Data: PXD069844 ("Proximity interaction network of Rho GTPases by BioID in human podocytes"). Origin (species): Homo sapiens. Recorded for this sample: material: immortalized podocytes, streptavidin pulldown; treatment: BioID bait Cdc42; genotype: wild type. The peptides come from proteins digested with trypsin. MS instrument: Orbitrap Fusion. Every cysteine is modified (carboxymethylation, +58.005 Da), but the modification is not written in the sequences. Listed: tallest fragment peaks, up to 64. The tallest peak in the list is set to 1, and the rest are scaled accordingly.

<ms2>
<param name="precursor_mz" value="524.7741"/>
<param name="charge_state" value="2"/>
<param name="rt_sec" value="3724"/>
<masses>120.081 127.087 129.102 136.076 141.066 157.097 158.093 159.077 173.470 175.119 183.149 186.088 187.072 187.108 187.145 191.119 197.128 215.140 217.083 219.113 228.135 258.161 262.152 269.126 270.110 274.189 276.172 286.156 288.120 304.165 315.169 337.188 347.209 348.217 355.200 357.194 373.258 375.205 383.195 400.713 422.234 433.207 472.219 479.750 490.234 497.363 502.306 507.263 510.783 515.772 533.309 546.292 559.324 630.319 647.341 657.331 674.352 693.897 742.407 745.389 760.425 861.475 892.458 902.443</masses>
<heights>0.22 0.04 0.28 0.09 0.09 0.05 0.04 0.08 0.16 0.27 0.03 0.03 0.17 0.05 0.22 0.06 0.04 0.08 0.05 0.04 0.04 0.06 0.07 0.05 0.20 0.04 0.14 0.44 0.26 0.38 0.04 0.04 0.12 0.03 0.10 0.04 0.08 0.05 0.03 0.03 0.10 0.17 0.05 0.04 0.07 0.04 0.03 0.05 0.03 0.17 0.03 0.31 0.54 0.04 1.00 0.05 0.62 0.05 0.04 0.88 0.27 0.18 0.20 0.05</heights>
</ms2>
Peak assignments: 120.081 is immonium F, 129.102 is a1, 157.097 is b1, 158.093 is y1-NH3, 159.077 is int(AD-CO), 175.119 is y1, 187.072 is int(AD), 191.119 is int(FA-CO), 219.113 is int(FA), 274.189 is y2, 276.172 is a2, 286.156 is b2-H2O, 304.165 is b2, 347.209 is a3, 357.194 is b3-H2O, 373.258 is y3, 375.205 is b3, 472.219 is b4-H2O, 490.234 is b4, 502.306 is y4, 515.772 is p-H2O²⁺, 559.324 is y5, 657.331 is y6-NH3, 674.352 is y6, 745.389 is y7, 892.458 is y8
Candidates, best first:
1. [Formyl]-KFADGEVVR, low, 60%
2. K[Formyl]FADGEVVR, very low, 30%
The fragments leave the site open.
Source protein: Delta(14)-sterol reductase LBR (LBR, Q14739)
Location: 5-13
Organism: Homo sapiens
Measured neutral mass: 1047.534 Da